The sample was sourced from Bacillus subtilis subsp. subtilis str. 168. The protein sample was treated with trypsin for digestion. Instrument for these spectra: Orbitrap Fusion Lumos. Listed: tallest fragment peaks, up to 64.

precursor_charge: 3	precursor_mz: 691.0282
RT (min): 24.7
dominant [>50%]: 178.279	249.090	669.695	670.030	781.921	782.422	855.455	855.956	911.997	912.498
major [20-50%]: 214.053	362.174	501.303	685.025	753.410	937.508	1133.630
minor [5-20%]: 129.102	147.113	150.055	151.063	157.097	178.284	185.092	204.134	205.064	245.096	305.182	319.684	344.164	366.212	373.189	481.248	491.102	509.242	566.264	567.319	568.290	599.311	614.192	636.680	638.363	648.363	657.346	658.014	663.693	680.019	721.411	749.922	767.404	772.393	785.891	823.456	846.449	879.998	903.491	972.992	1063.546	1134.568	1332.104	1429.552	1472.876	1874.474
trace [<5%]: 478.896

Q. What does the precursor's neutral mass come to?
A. 2070.063 Da, found by subtracting 1.00728 from the m/z and multiplying the difference by 3.

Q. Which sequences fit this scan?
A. {"TM[Oxidation]LFGPM[Oxidation]KPVGLEHPVTGK": "99%"}

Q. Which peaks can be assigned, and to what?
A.
- 129.102: y1-H2O
- 147.113: y1
- 157.097: VG internal
- 185.092: b2-CH4SO
- 204.134: y2
- 245.096: PM[Oxidation] internal
- 249.090: b2
- 305.182: y3
- 319.684: y6^2
- 344.164: b3-H2O
- 362.174: b3
- 373.189: PM[Oxidation]K internal
- 481.248: a4
- 501.303: y5
- 509.242: b4
- 566.264: b5
- 567.319: y11^2
- 638.363: y6
- 657.346: y18^3
- 669.695: parent-CH4SO^3
- 670.030: parent-CH4SO^3 M+1
- 685.025: parent-H2O^3
- 721.411: y14-CH4SO^2
- 749.922: y15-CH4SO^2
- 753.410: y14^2
- 767.404: y7
- 781.921: y15^2
- 782.422: y15^2 M+1
- 785.891: b14^2
- 823.456: y16-CH4SO^2
- 846.449: y16-H2O^2
- 855.455: y16^2
- 855.956: y16^2 M+1
- 879.998: y17-CH4SO^2
- 903.491: y17-NH3^2
- 911.997: y17^2
- 912.498: y17^2 M+1
- 937.508: y9
- 1133.630: y11
- 1134.568: b10